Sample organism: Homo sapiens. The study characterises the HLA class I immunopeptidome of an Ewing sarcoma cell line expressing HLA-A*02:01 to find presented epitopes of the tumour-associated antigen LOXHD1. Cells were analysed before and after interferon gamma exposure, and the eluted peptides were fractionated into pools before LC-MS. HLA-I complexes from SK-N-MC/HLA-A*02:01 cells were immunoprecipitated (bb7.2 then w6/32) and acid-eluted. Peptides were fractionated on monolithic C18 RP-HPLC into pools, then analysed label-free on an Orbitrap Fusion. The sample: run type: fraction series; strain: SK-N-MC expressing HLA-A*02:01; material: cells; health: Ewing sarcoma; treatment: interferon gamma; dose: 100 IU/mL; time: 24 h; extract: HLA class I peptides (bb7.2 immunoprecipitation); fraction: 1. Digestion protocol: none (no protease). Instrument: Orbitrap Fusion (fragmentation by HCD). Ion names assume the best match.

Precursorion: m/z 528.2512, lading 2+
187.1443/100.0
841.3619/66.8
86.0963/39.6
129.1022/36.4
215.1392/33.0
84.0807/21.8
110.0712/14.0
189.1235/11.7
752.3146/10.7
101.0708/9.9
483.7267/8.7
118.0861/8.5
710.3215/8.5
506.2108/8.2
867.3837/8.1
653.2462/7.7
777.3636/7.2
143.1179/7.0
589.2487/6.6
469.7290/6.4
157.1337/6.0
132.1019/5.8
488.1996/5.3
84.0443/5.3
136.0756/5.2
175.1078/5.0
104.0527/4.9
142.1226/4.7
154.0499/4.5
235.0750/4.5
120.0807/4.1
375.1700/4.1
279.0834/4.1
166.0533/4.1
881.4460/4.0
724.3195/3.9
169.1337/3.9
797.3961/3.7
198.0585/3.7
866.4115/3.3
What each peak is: 189.1235: y2+ +VA | 710.3215: y6+ | 841.3619: y7+ +M | 215.1392: b2+ +TI | 867.3837: b7+ | 483.7267: b8++ +V | 777.3636: y7-CH4SO+ | 187.1443: a2+ | 279.0834: int. MM[+15.9949] | 375.1700: int. MDK | 506.2108: int. MDKM | 84.0807: Imm-K-NH3 | 86.0963: Imm-L/I | 104.0527: Imm-M
Sequence: TIMDKMM[+15.9949]VA
Conf.: 0.55
Not ruled out: TIMDKM[+15.9949]MVA, probability 0.40
The peaks do not settle the modification site.
Protein: Heterogeneous nuclear ribonucleoprotein U (HNRNPU, Q00839) | Protein's organism: Homo sapiens